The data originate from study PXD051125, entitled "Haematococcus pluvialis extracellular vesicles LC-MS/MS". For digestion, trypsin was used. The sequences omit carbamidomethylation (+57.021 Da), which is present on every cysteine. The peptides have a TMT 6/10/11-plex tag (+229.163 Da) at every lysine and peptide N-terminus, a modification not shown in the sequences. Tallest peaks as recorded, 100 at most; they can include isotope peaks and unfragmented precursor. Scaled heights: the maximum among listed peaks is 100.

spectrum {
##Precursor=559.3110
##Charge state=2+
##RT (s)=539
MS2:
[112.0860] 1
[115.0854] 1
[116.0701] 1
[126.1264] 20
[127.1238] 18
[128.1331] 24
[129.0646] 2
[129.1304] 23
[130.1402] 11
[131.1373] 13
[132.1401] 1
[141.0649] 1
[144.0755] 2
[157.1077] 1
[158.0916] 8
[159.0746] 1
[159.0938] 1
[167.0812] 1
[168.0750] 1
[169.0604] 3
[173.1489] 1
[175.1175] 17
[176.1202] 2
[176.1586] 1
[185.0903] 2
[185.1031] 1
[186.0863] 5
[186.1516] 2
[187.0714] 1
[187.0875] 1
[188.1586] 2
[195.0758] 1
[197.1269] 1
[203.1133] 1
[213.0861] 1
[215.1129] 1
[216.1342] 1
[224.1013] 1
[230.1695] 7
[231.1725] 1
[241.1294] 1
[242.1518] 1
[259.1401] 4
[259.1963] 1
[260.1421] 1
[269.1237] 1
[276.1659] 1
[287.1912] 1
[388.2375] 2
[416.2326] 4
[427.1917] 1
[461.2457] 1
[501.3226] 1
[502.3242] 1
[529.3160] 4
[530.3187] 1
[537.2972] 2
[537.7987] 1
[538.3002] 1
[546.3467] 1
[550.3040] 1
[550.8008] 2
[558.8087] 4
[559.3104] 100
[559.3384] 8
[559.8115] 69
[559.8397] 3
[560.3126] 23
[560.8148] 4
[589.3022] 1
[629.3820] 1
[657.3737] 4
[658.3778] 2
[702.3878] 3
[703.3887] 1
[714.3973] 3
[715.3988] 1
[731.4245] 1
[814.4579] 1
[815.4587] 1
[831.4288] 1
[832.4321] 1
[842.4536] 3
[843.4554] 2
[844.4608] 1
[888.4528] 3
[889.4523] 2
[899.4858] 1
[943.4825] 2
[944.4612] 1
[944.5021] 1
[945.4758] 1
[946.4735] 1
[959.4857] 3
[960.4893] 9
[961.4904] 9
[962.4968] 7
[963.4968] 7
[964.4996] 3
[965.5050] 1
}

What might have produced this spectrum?
GEIQGQTR [99%]

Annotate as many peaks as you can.
m/z 175.1175: y1+
m/z 276.1659: y2+
m/z 461.2457: y4+
m/z 589.3022: y5+
m/z 702.3878: y6+
m/z 831.4288: y7+
m/z 287.1912: b1+
m/z 416.2326: b2+
m/z 529.3160: b3+
m/z 657.3737: b4+
m/z 714.3973: b5+
m/z 842.4536: b6+
m/z 157.1077: y1-H2O+
m/z 158.0916: y1-NH3+
m/z 259.1401: y2-NH3+
m/z 259.1963: a1+
m/z 388.2375: a2+
m/z 501.3226: a3+
m/z 629.3820: a4+
m/z 814.4579: a6+
m/z 550.3040: precursor-H2O++
m/z 550.8008: precursor-NH3++
m/z 559.3104: precursor++
m/z 186.0863: QG internal
m/z 112.0860: immonium R-NH3
m/z 230.1695: tag ion
m/z 126.1264: tag reporter
m/z 127.1238: tag reporter
m/z 128.1331: tag reporter
m/z 129.1304: tag reporter
m/z 130.1402: tag reporter
m/z 131.1373: tag reporter
m/z 132.1401: tag reporter isotope
m/z 159.0938: y1-NH3+ isotope
m/z 176.1202: y1+ isotope
m/z 187.0875: QG internal isotope
m/z 231.1725: tag ion isotope
m/z 260.1421: y2-NH3+ isotope
m/z 502.3242: a3+ isotope
m/z 530.3187: b3+ isotope
m/z 559.8115: precursor++ isotope
m/z 560.3126: precursor++ 2nd isotope
m/z 560.8148: precursor++ 3rd isotope
m/z 658.3778: b4+ isotope
m/z 703.3887: y6+ isotope
m/z 715.3988: b5+ isotope
m/z 815.4587: a6+ isotope
m/z 832.4321: y7+ isotope
m/z 843.4554: b6+ isotope
m/z 844.4608: b6+ 2nd isotope

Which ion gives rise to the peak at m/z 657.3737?
Ion b4+ is the peak at m/z 657.3737: the first 4 residues (GEIQ), charge 1+.

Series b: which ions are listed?
b1, b2, b3, b4, b5 and b6.

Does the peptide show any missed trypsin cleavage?
The peptide contains none.

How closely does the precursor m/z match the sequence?
The error is -1.4 ppm relative to the theoretical m/z of 559.3118.